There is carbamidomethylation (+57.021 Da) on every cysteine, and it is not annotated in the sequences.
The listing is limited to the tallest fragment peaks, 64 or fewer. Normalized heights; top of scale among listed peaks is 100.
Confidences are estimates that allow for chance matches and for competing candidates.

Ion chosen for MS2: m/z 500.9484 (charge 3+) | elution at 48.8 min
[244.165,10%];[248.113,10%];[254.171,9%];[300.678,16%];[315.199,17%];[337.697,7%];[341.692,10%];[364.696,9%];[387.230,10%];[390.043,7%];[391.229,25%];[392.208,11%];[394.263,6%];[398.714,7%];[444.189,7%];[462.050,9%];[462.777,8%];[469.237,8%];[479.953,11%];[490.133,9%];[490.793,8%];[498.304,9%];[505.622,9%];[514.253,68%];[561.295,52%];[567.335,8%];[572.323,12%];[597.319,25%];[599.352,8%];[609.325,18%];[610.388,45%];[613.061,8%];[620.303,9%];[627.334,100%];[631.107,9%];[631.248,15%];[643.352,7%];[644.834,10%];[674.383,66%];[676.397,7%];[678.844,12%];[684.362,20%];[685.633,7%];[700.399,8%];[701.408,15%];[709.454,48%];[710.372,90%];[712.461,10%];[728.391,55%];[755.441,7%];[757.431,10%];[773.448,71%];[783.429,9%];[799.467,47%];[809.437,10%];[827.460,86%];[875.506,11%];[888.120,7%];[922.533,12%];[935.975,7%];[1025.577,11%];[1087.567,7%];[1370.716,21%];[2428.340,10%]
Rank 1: IREDLTVIM(+15.99)VAPK (99%)
PTMs: oxidation on M9 | Calculated monoisotopic mass: 1499.8382 Da | Mass error: -9.8 ppm | Bonds covered: 8 of 12 | Precursor neutral mass: 1499.823 Da | Residues whose order the peaks leave open: I1-D4, P12-K13
Interpreted peaks:
m/z 244.165: y2
m/z 315.199: y3
m/z 337.697: y6++
m/z 364.696: b6++
m/z 387.230: y7++
m/z 514.253: b4
m/z 561.295: y5
m/z 609.325: b5-H2O
m/z 610.388: y6-CH4SO
m/z 627.334: b5
m/z 674.383: y6
m/z 709.454: y7-CH4SO
m/z 710.372: b6-H2O
m/z 728.391: b6
m/z 773.448: y7
m/z 809.437: b7-H2O
m/z 827.460: b7
m/z 922.533: b8-H2O
m/z 1087.567: b9
m/z 1370.716: y12-NH3

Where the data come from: The peptides come from proteins digested with trypsin. Instrument: timsTOF Pro.